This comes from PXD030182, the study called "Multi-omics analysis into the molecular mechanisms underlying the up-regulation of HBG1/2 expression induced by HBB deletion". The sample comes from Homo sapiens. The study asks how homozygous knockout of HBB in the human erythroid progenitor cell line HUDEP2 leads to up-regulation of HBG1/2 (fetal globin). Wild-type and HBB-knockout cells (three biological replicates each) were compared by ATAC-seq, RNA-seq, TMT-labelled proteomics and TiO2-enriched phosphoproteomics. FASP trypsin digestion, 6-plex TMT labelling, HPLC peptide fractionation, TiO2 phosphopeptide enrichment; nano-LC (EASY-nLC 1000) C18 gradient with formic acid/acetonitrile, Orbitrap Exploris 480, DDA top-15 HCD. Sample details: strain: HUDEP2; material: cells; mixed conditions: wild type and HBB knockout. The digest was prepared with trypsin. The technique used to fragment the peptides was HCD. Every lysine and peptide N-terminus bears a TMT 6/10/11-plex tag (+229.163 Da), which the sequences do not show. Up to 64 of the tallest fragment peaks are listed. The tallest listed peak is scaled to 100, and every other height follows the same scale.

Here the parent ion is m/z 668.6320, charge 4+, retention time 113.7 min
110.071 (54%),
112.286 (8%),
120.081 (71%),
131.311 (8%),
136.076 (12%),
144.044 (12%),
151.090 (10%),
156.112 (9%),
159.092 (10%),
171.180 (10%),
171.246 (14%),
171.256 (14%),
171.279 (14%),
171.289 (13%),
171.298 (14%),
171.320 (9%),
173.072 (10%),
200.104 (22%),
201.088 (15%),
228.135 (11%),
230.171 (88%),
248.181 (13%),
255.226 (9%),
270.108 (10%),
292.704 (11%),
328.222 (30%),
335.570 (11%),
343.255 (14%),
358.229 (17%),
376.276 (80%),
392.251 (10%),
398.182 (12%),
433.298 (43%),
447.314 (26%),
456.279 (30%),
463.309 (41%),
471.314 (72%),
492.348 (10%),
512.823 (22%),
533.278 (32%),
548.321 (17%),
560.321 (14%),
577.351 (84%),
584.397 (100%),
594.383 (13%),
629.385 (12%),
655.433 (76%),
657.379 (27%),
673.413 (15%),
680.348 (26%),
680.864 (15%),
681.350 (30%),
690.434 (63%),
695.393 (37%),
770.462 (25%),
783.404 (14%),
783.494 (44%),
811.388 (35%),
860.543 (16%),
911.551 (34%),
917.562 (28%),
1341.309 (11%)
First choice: QLLAQQLGAESADSIGAVLNSK
Conf.: confident, 99%
Modifications: only the fixed ones; Bonds covered: 12 of 21; Taxon: Homo sapiens
Matched peaks: 376.276: y1, 463.309: y2, 577.351: y3, 690.434: y4, 860.543: y6, 917.562: y7, 358.229: b1, 471.314: b2, 584.397: b3, 655.433: b4, 783.494: b5, 911.551: b6, 560.321: y3-NH3, 673.413: y4-NH3, 200.104: int. AQ, 201.088: int. AE, 228.135: int. LN, 230.171: whole tag
Further peaks fit a co-eluting peptide: TSDFMPWNVFDGK, 3+, precursor 668.01. Ions: 433.298: y2, 533.278: b3, 548.321: y3, 680.348: b4, 695.393: y4, 811.388: b5